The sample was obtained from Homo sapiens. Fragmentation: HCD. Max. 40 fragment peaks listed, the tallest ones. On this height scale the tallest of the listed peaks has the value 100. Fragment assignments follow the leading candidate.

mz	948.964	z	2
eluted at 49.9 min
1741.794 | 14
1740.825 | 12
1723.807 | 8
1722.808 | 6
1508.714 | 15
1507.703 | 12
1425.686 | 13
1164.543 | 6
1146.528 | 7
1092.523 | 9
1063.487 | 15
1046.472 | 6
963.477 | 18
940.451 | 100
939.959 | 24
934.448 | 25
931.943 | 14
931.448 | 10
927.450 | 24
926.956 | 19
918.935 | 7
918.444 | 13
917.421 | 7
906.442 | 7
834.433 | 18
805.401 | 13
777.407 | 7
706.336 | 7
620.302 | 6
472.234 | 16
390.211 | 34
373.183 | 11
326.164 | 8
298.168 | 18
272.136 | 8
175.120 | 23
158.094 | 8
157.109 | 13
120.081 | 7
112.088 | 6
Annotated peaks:
Imm-R-NH3 112.088
Imm-F 120.081
y1-H2O 157.109
y1-NH3 158.094
y1 175.120
y2-NH3 272.136
b2-NH3 326.164
y3-NH3 373.183
y3 390.211
b3 472.234
y5 620.302
b5 706.336
a6 777.407
b6 805.401
y7 834.433
b7-NH3 917.421
b7 934.448
precursor-H2O^2+ 939.959
precursor-NH3^2+ 940.451
y8 963.477
b8-NH3 1046.472
b8 1063.487
y9 1092.523
b9-H2O 1146.528
b9 1164.543
y12 1425.686
b12 1507.703
b12 isotope 1508.714
b14 1722.808
y14-NH3 1723.807
y14 1740.825
Best candidate: RWESFVEETLTETNR - secure
Share of listed intensity explained: 79%
Backbone bonds with an ion: 10 of 14
Protein's organism: Homo sapiens